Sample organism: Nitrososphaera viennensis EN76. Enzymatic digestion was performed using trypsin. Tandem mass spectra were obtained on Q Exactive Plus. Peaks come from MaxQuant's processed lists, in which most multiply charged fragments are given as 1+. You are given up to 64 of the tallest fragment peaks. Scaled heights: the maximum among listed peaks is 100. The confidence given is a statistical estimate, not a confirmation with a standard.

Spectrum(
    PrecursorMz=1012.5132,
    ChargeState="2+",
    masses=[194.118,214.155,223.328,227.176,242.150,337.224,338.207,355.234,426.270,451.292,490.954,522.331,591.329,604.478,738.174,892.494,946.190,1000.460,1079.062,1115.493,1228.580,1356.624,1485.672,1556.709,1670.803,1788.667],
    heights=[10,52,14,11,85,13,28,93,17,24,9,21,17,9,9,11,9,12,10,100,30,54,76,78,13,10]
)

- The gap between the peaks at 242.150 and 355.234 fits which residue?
  The match is leucine or isoleucine (L/I): gap 113.084, residue mass 113.084.

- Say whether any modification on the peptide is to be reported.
  No modification to report.

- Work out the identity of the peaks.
  y5 (591.329), y8 +DMY (1000.460), y9 +D (1115.493), y10 +I (1228.580), y11 +Q (1356.624), y12 +E (1485.672), y13 +A (1556.709), b2 +QL (242.150), b3 +L (355.234), b3-18 (337.224), b3-17 (338.207), b4-17 (451.292), b5-17 (522.331), a2 (214.155), int LL (227.176)

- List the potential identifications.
  QLLLAEQIDDMYATIMR - 99%

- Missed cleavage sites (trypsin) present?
  None present.

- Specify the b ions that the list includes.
  b2 and b3.

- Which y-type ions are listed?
  y5, y8, y9, y10, y11, y12 and y13.